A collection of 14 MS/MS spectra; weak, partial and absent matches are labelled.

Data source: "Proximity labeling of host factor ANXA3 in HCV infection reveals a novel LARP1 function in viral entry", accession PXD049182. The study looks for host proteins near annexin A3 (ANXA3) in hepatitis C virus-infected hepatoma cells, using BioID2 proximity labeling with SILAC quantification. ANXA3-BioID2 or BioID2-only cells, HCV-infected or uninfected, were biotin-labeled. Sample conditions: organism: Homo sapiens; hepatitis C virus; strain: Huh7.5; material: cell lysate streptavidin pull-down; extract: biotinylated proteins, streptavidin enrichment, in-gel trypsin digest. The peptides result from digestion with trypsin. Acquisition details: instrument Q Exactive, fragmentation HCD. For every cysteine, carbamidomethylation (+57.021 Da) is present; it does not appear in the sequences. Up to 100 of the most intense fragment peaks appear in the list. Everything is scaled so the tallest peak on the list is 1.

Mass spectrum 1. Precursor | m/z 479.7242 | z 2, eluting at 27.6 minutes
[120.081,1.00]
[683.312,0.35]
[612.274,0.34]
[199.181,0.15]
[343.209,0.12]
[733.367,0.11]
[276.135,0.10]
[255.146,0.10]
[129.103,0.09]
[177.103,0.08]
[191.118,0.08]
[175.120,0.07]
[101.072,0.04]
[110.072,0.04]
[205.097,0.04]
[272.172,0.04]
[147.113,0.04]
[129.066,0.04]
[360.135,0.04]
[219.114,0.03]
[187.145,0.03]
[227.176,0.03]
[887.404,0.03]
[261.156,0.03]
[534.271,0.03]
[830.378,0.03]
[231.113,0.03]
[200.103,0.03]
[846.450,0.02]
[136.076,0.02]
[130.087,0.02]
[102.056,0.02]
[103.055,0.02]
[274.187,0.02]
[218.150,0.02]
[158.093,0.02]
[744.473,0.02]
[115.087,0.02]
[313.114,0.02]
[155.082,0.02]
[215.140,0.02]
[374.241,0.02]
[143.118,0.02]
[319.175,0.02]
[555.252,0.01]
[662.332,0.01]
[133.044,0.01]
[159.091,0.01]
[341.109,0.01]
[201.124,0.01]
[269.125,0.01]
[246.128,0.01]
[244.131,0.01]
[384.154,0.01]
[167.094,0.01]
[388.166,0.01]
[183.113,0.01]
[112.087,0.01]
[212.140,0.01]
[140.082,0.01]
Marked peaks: none made
Proposed sequence: no peptide assigned

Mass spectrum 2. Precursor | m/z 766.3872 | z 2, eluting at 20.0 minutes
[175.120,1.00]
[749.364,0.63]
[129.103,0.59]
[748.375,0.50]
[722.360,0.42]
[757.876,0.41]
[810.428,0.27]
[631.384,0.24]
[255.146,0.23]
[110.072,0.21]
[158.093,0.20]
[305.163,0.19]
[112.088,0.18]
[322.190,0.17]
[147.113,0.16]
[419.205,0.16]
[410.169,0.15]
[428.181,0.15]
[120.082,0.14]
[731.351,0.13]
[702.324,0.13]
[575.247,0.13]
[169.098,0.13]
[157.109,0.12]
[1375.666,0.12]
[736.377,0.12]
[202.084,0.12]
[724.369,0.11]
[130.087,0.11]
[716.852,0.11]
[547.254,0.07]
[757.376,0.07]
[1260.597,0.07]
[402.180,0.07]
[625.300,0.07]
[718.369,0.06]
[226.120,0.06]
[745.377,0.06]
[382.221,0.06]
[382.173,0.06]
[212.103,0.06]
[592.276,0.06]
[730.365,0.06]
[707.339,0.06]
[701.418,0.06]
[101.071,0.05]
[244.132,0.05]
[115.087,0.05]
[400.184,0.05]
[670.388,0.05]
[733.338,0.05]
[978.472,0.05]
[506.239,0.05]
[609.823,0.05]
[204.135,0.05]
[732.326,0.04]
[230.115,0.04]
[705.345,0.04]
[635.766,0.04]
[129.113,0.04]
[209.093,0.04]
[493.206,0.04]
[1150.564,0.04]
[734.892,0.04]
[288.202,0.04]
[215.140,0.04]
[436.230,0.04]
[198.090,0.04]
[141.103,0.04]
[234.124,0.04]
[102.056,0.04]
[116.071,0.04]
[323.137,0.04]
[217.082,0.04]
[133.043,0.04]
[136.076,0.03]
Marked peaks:
mz,ion
101.071,immonium Q
112.088,immonium R-NH3
129.113,a1
157.109,y1-H2O
158.093,y1-NH3
175.120,y1
212.103,int GPG
226.120,int GPA
255.146,y2-NH3
382.221,b4
705.345,b7-NH3
722.360,b7
757.376,prec-H2O++
757.876,prec-NH3++
810.428,y9
978.472,b10
1150.564,y12
1260.597,b14
1375.666,y15
Proposed sequence: RGPAPQDQAGPGGAPR
Certainty: low

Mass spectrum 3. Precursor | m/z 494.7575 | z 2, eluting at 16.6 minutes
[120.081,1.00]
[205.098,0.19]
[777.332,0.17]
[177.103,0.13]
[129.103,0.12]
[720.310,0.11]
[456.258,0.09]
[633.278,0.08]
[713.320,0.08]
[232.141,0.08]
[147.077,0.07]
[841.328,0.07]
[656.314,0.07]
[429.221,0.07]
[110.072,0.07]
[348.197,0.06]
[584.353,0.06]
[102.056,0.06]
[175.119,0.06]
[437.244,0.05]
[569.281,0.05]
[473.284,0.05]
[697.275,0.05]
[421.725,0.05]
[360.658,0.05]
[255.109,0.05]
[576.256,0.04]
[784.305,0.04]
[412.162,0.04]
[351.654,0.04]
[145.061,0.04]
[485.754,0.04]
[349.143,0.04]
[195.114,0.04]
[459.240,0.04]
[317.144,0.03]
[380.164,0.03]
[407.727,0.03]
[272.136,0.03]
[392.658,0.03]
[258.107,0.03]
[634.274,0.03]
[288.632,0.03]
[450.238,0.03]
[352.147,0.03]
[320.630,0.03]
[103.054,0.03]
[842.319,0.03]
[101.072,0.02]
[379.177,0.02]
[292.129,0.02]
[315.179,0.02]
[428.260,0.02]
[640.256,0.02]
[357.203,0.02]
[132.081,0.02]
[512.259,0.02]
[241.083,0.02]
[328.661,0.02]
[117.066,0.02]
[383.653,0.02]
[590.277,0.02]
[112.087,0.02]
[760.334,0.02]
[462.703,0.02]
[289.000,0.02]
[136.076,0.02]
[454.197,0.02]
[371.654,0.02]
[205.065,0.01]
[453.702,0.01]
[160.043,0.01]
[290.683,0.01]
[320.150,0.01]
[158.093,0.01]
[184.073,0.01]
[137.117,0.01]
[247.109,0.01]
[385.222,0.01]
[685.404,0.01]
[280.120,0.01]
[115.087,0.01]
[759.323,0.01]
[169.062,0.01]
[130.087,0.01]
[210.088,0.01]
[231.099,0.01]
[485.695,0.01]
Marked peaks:
mz,ion
102.056,immonium E
112.087,immonium R-NH3
147.077,y2
255.109,b2-NH3
258.107,y3-H2O
272.136,b2
348.197,b6-H2O++
357.203,b6++
385.222,b3
421.725,b7++
428.260,a4
437.244,y8++
450.238,b8++
456.258,b4
485.754,prec-H2O++
584.353,b5
Proposed sequence: DRIAKEEGA
Certainty: high
Elemental formula: C40H69N13O16; Error: +1.9 ppm

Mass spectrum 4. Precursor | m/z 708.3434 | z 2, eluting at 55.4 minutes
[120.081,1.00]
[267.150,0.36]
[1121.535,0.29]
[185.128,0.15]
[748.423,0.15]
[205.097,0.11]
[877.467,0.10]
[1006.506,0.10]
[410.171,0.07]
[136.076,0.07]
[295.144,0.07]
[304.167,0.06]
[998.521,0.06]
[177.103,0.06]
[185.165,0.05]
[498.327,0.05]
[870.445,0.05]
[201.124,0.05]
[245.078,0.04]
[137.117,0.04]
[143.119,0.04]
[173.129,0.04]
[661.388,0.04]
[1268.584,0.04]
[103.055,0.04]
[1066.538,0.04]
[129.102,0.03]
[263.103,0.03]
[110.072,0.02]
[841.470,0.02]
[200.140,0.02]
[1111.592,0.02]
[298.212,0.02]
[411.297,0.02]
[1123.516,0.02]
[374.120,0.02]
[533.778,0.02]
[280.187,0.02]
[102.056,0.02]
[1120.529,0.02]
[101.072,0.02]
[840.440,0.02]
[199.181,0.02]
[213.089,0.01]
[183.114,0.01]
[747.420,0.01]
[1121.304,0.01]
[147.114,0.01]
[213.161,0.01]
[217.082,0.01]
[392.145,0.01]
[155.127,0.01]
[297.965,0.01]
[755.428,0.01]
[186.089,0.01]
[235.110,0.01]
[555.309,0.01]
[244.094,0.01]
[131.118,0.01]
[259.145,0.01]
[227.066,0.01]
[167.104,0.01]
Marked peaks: none made
Proposed sequence: no confident match

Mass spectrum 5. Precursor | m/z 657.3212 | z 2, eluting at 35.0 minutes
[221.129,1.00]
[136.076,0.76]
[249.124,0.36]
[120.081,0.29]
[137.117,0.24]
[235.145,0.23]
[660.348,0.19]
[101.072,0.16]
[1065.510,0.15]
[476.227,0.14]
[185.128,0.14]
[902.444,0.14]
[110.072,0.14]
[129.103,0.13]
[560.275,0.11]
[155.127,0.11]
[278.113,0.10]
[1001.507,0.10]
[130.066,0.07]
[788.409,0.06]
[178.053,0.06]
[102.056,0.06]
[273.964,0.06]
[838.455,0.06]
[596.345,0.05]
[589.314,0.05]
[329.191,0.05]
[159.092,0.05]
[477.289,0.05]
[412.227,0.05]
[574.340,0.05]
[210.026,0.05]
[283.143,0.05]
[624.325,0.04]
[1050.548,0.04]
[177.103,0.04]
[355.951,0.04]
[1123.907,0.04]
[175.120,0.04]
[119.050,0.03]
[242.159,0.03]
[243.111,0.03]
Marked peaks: none made
Proposed sequence: unidentified

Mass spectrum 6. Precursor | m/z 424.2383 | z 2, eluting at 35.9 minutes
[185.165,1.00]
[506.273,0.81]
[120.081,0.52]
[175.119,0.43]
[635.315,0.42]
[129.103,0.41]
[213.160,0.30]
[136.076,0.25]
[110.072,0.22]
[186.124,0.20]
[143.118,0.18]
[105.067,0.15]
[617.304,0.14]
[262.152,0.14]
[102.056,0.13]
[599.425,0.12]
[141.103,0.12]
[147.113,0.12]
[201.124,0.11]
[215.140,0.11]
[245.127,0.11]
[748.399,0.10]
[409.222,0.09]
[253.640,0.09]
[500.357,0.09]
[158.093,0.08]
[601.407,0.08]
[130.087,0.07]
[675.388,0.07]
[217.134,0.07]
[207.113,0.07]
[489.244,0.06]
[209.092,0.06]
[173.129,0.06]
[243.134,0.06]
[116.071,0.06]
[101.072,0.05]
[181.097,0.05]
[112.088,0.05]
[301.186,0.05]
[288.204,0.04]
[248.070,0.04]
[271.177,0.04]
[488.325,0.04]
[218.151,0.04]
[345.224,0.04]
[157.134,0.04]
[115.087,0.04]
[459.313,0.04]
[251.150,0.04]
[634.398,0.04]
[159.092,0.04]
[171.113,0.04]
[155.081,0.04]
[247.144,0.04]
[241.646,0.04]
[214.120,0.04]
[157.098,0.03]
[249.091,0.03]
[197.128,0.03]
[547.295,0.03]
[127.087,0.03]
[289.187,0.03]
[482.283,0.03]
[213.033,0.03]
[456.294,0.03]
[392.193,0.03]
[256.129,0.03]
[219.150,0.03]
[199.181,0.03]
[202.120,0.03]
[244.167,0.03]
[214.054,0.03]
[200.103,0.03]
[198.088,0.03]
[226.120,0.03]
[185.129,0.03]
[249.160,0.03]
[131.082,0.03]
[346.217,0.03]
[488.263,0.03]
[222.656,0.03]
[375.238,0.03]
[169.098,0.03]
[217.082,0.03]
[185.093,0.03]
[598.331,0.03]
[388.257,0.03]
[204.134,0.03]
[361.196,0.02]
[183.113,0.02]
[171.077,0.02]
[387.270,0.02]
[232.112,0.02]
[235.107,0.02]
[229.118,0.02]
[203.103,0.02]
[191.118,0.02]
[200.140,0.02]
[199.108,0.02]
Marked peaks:
mz,ion
102.056,immonium E
112.088,immonium R-NH3
120.081,immonium F
158.093,y1-NH3
175.119,y1
185.165,a2
207.113,int FS-CO
213.160,b2
215.140,int IE-CO
235.107,int FS
243.134,int IE
245.127,y2-NH3
253.640,y4++
262.152,y2
392.193,y3-NH3
409.222,y3
488.263,y4-H2O
489.244,y4-NH3
506.273,y4
617.304,y5-H2O
635.315,y5
748.399,y6
Proposed sequence: VIEPFSR
Certainty: high
Elemental formula: C39H62N10O11; Error: +2.5 ppm

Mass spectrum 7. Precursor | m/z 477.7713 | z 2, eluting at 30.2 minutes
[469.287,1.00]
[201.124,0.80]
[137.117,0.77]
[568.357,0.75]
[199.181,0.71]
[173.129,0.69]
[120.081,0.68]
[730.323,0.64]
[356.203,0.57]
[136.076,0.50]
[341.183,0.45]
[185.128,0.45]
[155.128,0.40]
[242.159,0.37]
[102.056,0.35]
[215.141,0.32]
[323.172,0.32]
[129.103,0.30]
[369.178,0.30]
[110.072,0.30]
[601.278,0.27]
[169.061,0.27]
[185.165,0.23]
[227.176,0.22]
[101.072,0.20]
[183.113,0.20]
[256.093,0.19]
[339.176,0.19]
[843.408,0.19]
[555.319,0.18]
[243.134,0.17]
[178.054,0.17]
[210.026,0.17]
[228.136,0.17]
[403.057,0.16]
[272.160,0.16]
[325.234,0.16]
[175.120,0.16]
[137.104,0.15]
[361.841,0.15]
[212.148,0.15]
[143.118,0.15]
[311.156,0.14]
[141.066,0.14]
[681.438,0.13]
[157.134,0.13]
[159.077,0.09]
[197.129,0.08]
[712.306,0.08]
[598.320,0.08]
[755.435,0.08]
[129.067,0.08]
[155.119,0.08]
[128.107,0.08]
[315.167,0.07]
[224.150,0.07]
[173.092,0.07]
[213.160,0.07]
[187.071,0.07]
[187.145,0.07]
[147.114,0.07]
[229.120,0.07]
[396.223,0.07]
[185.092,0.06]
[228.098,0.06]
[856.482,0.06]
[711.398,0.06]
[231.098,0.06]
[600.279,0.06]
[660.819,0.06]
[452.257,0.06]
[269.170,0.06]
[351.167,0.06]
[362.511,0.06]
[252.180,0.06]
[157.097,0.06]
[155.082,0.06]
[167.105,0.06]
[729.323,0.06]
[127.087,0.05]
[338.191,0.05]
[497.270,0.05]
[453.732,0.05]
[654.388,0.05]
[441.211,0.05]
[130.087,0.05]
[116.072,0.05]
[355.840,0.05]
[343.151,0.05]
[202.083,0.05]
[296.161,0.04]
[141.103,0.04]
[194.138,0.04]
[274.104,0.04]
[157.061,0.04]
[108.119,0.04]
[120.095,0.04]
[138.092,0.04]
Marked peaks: none made
Proposed sequence: no confident match

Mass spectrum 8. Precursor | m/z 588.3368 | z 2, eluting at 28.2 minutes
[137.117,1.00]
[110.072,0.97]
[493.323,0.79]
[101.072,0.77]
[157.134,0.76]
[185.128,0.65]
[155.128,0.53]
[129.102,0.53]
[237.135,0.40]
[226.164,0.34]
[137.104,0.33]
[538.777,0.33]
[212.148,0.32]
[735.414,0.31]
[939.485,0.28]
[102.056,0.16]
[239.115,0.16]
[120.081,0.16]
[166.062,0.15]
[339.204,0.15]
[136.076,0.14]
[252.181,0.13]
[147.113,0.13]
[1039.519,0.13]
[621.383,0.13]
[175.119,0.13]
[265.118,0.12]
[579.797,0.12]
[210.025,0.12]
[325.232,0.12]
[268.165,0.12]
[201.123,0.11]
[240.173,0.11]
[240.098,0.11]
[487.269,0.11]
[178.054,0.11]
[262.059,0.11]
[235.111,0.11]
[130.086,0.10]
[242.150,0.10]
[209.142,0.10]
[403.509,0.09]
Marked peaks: none made
Proposed sequence: unknown

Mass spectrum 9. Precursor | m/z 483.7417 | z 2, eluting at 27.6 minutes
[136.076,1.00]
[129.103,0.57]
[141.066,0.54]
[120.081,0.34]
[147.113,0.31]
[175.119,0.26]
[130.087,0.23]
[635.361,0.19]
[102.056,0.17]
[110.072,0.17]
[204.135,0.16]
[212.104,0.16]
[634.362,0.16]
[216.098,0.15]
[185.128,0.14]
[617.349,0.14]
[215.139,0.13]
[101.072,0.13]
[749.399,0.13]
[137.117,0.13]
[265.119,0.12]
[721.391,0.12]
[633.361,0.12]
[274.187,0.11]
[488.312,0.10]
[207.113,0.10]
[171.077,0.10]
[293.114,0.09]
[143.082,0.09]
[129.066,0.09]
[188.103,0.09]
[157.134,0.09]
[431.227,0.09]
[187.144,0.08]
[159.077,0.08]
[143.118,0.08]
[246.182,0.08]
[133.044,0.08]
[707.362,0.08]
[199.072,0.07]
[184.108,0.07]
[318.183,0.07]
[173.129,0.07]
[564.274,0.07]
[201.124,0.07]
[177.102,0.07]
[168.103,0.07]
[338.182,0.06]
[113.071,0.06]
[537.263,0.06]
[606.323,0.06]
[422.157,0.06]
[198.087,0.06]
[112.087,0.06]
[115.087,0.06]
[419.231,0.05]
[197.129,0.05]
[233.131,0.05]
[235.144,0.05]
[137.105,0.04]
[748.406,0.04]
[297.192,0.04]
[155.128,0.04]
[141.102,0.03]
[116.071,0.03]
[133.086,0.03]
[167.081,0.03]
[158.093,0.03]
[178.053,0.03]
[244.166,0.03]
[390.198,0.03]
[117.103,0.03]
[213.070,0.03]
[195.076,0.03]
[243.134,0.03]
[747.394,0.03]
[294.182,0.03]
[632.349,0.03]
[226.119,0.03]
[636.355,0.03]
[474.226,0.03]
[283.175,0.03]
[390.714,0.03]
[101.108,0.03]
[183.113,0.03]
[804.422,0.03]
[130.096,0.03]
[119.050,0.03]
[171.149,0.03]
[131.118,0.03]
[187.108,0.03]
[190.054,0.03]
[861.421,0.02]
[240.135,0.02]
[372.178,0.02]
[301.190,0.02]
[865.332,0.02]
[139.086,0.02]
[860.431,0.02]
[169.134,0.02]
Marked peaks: none made
Proposed sequence: none found

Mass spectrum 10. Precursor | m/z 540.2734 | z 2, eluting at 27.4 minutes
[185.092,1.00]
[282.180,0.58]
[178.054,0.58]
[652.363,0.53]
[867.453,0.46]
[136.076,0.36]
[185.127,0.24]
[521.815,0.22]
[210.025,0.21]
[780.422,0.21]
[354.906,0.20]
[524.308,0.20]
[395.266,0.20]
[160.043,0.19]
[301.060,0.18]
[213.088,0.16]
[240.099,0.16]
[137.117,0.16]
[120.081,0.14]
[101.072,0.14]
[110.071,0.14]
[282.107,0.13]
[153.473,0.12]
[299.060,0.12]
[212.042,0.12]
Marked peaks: none made
Proposed sequence: no reliable match

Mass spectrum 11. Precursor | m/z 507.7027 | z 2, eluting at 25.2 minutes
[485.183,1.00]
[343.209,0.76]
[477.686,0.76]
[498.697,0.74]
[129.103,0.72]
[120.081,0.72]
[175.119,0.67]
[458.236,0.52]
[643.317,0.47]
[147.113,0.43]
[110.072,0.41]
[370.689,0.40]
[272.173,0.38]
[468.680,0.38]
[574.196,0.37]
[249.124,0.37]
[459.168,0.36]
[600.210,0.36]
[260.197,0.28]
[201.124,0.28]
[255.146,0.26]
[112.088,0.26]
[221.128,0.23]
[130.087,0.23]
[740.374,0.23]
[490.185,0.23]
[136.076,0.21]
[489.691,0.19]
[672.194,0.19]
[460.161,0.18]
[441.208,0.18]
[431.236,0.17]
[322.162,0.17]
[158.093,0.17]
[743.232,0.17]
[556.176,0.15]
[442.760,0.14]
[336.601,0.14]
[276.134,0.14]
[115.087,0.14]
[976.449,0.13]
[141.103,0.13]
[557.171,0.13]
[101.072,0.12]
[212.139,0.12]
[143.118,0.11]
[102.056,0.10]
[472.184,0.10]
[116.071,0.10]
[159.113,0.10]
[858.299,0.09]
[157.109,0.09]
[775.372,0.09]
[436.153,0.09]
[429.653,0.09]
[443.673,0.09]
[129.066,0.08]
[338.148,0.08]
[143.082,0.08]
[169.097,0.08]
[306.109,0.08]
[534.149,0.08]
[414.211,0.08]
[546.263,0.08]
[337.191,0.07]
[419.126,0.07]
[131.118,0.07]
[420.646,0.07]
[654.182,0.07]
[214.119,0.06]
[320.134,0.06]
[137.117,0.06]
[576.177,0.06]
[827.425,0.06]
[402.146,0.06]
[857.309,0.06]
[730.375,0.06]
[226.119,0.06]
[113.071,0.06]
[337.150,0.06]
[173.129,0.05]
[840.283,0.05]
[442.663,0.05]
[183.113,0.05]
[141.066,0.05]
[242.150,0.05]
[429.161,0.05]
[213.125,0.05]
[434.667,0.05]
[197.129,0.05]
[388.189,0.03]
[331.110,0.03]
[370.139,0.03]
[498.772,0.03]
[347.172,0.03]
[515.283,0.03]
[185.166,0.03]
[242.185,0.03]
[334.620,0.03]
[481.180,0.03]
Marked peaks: none made
Proposed sequence: no confident match

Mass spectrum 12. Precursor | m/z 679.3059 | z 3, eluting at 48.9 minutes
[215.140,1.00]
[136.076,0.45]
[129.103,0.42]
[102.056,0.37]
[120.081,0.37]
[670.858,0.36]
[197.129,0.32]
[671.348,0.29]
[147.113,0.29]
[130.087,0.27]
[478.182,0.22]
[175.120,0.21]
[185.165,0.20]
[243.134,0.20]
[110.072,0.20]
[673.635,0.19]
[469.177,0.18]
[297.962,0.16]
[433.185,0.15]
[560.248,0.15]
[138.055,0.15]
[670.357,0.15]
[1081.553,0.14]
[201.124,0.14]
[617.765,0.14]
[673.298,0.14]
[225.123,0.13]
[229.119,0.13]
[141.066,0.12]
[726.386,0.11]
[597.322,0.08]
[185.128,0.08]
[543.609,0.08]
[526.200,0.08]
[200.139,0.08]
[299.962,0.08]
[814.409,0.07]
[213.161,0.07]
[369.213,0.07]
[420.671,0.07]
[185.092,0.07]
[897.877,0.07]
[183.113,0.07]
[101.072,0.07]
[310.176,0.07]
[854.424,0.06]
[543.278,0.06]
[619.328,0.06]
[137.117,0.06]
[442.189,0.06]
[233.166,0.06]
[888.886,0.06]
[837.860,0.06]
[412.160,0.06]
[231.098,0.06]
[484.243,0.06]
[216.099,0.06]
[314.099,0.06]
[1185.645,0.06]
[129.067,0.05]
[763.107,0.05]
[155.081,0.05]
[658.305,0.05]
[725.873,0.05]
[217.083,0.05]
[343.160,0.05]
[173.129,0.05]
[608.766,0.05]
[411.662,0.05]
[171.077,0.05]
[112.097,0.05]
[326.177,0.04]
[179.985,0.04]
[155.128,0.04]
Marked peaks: none made
Proposed sequence: no peptide assigned

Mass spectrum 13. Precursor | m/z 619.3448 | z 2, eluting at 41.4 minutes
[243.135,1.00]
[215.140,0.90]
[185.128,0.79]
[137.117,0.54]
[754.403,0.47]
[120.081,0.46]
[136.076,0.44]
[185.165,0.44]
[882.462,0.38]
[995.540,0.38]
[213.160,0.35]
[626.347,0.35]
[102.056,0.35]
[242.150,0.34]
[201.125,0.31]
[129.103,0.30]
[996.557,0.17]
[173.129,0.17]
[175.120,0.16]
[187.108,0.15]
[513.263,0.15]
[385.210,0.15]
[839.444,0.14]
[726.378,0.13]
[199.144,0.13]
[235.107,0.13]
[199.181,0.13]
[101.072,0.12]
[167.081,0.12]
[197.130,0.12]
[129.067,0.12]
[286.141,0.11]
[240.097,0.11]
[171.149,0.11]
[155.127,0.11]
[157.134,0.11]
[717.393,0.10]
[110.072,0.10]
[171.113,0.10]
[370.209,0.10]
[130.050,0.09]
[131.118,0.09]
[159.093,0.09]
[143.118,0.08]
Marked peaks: none made
Proposed sequence: no peptide assigned

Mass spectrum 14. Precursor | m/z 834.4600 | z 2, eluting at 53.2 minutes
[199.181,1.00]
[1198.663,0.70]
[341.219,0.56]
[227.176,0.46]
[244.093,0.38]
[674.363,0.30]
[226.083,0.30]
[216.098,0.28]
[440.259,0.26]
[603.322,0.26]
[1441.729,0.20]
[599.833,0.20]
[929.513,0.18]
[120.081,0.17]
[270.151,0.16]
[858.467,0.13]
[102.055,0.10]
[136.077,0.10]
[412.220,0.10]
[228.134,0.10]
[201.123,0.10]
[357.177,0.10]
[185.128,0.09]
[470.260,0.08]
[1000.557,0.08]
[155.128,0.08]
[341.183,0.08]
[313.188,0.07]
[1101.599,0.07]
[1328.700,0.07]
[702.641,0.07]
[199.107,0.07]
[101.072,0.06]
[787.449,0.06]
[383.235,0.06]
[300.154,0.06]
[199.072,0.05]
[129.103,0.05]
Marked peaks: none made
Proposed sequence: unassigned